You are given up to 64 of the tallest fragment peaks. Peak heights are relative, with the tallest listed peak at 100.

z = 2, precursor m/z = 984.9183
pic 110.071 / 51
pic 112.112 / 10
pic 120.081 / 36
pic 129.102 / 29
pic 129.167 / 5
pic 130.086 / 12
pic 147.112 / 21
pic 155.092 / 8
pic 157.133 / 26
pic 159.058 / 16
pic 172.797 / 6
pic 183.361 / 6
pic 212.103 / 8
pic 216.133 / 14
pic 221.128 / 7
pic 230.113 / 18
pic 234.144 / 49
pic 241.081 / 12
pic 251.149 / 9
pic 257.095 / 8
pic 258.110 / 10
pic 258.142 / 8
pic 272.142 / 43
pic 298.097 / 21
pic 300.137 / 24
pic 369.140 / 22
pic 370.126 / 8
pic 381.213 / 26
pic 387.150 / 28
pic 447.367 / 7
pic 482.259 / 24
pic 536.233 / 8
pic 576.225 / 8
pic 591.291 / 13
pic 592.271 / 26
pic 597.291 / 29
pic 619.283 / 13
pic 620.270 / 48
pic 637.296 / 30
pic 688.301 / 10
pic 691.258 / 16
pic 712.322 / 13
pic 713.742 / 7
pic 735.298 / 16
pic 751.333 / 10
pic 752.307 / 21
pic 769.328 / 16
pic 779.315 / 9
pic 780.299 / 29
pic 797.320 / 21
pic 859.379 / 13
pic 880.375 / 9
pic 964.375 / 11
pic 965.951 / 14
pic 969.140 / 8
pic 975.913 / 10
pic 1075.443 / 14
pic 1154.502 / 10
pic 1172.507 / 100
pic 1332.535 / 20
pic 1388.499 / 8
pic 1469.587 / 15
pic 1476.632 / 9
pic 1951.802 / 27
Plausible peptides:
1. QEELHC[+57.0215]PSEFDDTFSK, probability 0.99
Molecular formula: C84H121N21O32S; Precursor mass error: +0.7 ppm; Order taken from the database: Q1-E2, S8-E9
Interpreted peaks: 147.112: y_1 +K; 234.144: y_2 +S; 381.213: y_3 +F; 482.259: y_4 +T; 597.291: y_5 +D; 712.322: y_6 +D; 859.379: y_7 +F; 1075.443: y_9 +SE; 1172.507: y_10 +P; 1332.535: y_11 +C[+57.0215]; 1469.587: y_12 +H; 735.298: y_12(2+); 258.110: b_2 +QE; 387.150: b_3 +E; 637.296: b_5 +LH; 797.320: b_6 +C[+57.0215]; 129.102: y_1-H2O; 130.086: y_1-NH3; 216.133: y_2-H2O; 1154.502: y_10-H2O; 241.081: b_2-NH3; 369.140: b_3-H2O; 370.126: b_3-NH3; 619.283: b_5-H2O; 620.270: b_5-NH3; 779.315: b_6-H2O; 780.299: b_6-NH3; 964.375: b_8-NH3; 230.113: a_2; 769.328: a_6; 975.913: parent-H2O(2+); 251.149: internal LH; 298.097: internal HC[+57.0215]; 576.225: internal PSEFD; 691.258: internal PSEFDD; 110.071: imm. H; 120.081: imm. F

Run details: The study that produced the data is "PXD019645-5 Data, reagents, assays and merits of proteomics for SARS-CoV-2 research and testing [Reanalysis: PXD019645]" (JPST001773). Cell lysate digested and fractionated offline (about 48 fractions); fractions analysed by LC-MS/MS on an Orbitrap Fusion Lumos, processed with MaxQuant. The proteins were cleaved with trypsin. Instrument | Orbitrap Fusion Lumos.